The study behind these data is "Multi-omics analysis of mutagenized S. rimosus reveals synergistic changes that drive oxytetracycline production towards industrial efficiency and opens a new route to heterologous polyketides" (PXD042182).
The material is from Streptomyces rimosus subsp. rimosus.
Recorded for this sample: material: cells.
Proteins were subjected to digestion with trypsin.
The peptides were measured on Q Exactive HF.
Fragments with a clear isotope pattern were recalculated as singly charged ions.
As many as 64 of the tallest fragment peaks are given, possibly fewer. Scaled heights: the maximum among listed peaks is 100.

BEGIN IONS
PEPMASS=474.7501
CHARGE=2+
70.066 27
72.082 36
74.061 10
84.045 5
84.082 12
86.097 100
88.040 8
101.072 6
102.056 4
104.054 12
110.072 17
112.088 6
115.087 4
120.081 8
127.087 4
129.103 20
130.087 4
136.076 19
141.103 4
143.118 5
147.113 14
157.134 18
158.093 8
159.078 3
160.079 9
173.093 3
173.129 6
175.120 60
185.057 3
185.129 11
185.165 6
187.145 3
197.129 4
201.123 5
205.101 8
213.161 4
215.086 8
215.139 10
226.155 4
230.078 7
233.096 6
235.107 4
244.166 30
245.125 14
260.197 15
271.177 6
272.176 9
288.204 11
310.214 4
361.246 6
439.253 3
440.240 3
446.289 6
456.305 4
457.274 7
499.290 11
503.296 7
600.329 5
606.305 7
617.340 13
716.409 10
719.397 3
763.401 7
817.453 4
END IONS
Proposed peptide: MTVNGASLR, probability 99%
Chemical formula: C38H69N13O13S
Precursor mass error: -0.2 ppm
Explained intensity: 45%
Cleavages seen: 6 of 8
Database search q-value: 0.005
Observed mass: 947.486 Da
Specificity: one end was not made by the enzyme
Order not fixed by the main ion series: G5-S7
Identified fragments: 72.082 -> imm. V, 74.061 -> imm. T, 86.097 -> imm. L/I, 104.054 -> imm. M, 112.088 -> imm. R-NH3, 158.093 -> y1-NH3, 159.078 -> AS internal, 173.129 -> TV-CO internal, 175.120 -> y1, 201.123 -> TV internal, 205.101 -> a2, 215.086 -> b2-H2O, 233.096 -> b2, 271.177 -> y2-NH3, 288.204 -> y2, 503.296 -> y5, 617.340 -> y6, 716.409 -> y7, 817.453 -> y8